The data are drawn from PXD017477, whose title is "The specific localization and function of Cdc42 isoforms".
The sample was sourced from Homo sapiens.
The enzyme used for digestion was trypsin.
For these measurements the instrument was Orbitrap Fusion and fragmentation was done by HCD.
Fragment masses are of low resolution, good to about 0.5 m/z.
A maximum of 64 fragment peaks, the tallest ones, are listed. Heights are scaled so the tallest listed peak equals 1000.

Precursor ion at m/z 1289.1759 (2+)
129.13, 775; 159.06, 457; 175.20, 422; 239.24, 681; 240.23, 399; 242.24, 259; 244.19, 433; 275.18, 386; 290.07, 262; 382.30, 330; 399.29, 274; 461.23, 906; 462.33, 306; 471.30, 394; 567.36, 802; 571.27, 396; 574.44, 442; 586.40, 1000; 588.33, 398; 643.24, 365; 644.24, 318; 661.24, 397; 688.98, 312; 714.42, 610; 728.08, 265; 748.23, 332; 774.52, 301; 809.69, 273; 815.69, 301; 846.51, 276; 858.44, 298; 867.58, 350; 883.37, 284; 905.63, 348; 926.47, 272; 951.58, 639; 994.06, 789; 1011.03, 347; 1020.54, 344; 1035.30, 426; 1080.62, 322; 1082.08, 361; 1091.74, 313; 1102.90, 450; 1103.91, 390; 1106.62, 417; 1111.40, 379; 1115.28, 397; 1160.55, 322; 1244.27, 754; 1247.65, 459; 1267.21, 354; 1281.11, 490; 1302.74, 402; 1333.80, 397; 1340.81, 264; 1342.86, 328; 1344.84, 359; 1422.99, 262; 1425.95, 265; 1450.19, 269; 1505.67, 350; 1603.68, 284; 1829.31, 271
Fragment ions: 275.18 -> y(2), 461.23 -> y(3), 574.44 -> y(4), 661.24 -> y(5), 774.52 -> y(6), 1091.74 -> b(9), 1333.80 -> b(11), 1505.67 -> b(13), 129.13 -> y(1)-H2O, 1340.81 -> y(12)-NH3, 159.06 -> immonium W, 462.33 -> y(3) isotope
Proposed peptides:
1. AAQEFFQRLELGDVQALSLWQK	90%
Mods: none
Elemental formula: C118H181N31O34
Calculated mass: 2576.3387 Da
Bond coverage: 8 of 21
Protein match: Probable arginine--tRNA ligase, mitochondrial (RARS2, Q5T160)
Taxon: Homo sapiens
Measured neutral mass: 2576.337 Da
Order not shown by the fragments: A1-L9, E10-L11, G12-D13, V14-A16, Q21-K22